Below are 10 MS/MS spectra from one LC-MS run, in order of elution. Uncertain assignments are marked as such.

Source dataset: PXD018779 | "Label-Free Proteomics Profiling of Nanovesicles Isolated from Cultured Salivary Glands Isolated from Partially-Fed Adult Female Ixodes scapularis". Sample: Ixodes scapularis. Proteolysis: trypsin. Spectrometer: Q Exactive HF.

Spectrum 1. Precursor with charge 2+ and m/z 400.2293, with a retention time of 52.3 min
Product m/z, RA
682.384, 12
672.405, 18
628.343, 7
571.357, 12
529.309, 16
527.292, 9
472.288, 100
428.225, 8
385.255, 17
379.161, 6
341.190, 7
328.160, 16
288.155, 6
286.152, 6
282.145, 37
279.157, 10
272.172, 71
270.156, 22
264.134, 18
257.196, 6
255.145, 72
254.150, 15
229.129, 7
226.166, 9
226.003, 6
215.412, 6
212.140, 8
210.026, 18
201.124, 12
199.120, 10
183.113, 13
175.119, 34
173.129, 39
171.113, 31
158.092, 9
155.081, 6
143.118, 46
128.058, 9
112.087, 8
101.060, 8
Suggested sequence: VAGGELPR isolated at M+1
P(correct): 90%
Identified fragments: 175.12 = y1; 272.17 = y2; 385.26 = y3; 628.34 = y6; 171.11 = b2; 158.09 = y1-NH3; 255.15 = y2-NH3; 341.19 = y7-H2O++; 143.12 = a2; 112.09 = imm R-NH3

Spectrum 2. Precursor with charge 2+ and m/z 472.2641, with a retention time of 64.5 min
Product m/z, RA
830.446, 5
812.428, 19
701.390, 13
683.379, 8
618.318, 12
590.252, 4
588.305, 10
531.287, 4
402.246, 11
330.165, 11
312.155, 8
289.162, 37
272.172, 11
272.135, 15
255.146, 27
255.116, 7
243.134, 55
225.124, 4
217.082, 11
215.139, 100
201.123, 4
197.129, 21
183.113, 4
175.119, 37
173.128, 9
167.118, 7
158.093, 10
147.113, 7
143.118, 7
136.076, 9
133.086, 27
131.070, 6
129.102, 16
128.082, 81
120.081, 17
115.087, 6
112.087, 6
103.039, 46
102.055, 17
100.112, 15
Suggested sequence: TRPTNTPR isolated at M+1
P(correct): 55%
Competing matches: LEGIDQLR (15%)
Identified fragments (first sequence): 175.12 = y1; 272.17 = y2; 588.31 = y5; 158.09 = y1-NH3; 255.15 = y2-NH3; 112.09 = imm R-NH3

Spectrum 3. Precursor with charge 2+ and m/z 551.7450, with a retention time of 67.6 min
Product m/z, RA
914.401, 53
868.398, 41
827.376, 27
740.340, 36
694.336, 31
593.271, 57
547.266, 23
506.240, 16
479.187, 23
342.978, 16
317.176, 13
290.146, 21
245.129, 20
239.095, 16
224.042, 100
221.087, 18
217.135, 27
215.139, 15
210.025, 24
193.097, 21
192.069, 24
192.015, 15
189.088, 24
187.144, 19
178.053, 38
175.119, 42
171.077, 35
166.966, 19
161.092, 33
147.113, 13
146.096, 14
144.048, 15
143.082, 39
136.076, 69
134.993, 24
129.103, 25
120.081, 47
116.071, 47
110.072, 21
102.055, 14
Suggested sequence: STSSFSCLS[+27.9949]R
P(correct): 40%
Identified fragments: 175.12 = y1; 290.15 = y2; 506.24 = y4; 593.27 = y5; 740.34 = y6; 827.38 = y7; 914.40 = y8; 189.09 = b2; 171.08 = b2-H2O; 161.09 = a2; 120.08 = imm F

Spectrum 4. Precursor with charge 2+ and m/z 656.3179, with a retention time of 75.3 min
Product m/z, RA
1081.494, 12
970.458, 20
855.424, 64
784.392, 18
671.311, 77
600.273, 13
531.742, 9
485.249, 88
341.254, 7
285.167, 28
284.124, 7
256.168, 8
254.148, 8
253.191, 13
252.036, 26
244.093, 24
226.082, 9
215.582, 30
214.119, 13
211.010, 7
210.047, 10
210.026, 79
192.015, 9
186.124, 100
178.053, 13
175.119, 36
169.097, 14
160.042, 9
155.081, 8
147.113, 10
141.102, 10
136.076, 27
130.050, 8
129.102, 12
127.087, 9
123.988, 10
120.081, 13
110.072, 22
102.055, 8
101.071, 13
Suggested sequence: NVQDAIADAE[Dehydrated]QR
P(correct): 70%
Identified fragments: 175.12 = y1; 485.25 = y4; 600.27 = y5; 671.31 = y6; 784.39 = y7; 855.42 = y8; 970.46 = y9; 214.12 = b2; 285.17 = y2-H2O; 1081.49 = y10-NH3; 186.12 = a2; 244.09 = internal QD; 256.17 = internal AIA; 101.07 = imm Q

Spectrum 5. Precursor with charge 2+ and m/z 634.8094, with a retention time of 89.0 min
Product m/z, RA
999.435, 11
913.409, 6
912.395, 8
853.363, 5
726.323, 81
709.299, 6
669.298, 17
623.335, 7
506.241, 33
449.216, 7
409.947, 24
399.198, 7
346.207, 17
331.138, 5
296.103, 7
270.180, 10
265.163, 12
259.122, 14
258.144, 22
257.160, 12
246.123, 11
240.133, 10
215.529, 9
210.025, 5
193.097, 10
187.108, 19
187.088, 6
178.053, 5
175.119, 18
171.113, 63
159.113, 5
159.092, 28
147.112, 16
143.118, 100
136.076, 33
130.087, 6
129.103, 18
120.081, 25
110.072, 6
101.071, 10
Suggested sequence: GIVSWGYGCAQK
P(correct): 90%
Identified fragments: 147.11 = y1; 346.21 = y3; 449.22 = y4; 506.24 = y5; 669.30 = y6; 726.32 = y7; 912.40 = y8; 999.44 = y9; 171.11 = b2; 270.18 = b3; 129.10 = y1-H2O; 130.09 = y1-NH3; 257.16 = y2-H2O; 258.14 = y2-NH3; 709.30 = y7-NH3; 143.12 = a2; 159.11 = internal VS-CO; 187.11 = internal VS; 331.14 = internal SWG; 101.07 = imm Q; 136.08 = imm Y; 159.09 = imm W

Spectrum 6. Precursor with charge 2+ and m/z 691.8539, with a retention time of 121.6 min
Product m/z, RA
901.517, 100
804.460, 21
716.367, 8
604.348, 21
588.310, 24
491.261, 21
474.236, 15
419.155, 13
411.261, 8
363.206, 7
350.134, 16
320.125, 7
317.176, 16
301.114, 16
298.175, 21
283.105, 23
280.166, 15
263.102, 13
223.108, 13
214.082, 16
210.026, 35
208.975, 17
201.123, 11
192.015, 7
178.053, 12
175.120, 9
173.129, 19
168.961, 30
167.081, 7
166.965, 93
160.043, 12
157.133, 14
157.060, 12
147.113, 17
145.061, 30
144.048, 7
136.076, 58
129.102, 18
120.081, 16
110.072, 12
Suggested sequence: SGSSYPSLLQCLK
P(correct): 90%
Identified fragments: 147.11 = y1; 363.21 = y3; 491.26 = y4; 604.35 = y5; 804.46 = y7; 901.52 = y8; 145.06 = b2; 129.10 = y1-H2O; 474.24 = y4-NH3; 214.08 = b3-H2O; 301.11 = b4-H2O; 280.17 = internal PSL-H2O; 298.18 = internal PSL; 411.26 = internal PSLL; 136.08 = imm Y

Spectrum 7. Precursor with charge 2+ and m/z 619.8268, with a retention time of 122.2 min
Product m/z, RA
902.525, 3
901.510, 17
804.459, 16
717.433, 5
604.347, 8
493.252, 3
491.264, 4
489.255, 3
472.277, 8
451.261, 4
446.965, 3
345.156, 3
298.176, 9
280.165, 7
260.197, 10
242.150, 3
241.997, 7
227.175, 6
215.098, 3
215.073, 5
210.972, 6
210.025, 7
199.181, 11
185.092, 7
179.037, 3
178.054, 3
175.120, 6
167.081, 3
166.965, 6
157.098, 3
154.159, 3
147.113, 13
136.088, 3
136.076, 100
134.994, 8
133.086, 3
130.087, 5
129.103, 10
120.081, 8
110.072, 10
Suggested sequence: SSYPSLLQCLK
P(correct): 90%
Identified fragments: 147.11 = y1; 260.20 = y2; 491.26 = y4; 604.35 = y5; 717.43 = y6; 804.46 = y7; 901.51 = y8; 451.26 = y8++; 129.10 = y1-H2O; 130.09 = y1-NH3; 157.10 = internal PS-CO; 167.08 = internal PS-H2O; 185.09 = internal PS; 199.18 = internal LL-CO; 227.18 = internal LL; 242.15 = internal LQ; 280.17 = internal PSL-H2O; 298.18 = internal PSL; 345.16 = internal LQC; 136.08 = imm Y

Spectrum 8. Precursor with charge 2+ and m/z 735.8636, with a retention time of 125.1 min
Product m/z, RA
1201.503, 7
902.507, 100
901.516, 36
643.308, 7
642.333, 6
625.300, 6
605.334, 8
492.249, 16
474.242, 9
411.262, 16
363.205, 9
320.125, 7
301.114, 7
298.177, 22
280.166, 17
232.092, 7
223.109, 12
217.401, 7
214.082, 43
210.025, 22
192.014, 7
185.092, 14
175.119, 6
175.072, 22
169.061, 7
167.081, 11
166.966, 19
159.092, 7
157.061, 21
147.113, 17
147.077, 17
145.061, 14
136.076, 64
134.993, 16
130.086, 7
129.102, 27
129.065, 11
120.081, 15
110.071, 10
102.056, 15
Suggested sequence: SSGSSYPSLLQ[+0.9840]CLK
P(correct): 90%
Identified fragments: 147.11 = y1; 363.21 = y3; 492.25 = y4; 605.33 = y5; 902.51 = y8; 175.07 = b2; 232.09 = b3; 129.10 = y1-H2O; 130.09 = y1-NH3; 474.24 = y4-H2O; 157.06 = b2-H2O; 214.08 = b3-H2O; 301.11 = b4-H2O; 147.08 = a2; 145.06 = internal SG; 167.08 = internal PS-H2O; 185.09 = internal PS; 280.17 = internal PSL-H2O; 298.18 = internal PSL; 411.26 = internal PSLL; 136.08 = imm Y

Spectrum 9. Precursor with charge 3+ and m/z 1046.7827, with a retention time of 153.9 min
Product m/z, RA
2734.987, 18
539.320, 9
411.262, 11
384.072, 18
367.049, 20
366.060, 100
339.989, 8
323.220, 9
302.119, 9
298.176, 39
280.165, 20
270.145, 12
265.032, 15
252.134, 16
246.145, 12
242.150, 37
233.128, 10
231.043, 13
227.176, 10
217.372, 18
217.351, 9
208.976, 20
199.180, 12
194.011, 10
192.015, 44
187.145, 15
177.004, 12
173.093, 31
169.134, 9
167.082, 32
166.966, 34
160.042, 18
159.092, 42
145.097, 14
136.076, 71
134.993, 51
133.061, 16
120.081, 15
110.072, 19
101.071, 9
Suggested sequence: TAPFFGTGEGPSAGHSMADEDEEEWLHFS
P(correct): 55%
Identified fragments: 252.13 = y4++; 173.09 = b2; 270.15 = b3; 145.10 = a2; 242.15 = a3; 110.07 = imm H; 120.08 = imm F; 159.09 = imm W

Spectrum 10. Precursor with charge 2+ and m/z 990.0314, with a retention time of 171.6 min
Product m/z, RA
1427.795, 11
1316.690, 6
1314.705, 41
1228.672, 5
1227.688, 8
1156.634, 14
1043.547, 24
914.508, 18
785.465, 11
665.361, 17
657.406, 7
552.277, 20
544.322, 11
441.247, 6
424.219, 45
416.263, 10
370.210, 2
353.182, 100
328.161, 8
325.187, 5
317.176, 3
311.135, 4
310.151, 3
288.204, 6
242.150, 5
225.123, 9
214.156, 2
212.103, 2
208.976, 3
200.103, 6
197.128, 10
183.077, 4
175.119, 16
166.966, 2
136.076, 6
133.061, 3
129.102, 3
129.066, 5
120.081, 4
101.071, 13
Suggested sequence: unidentified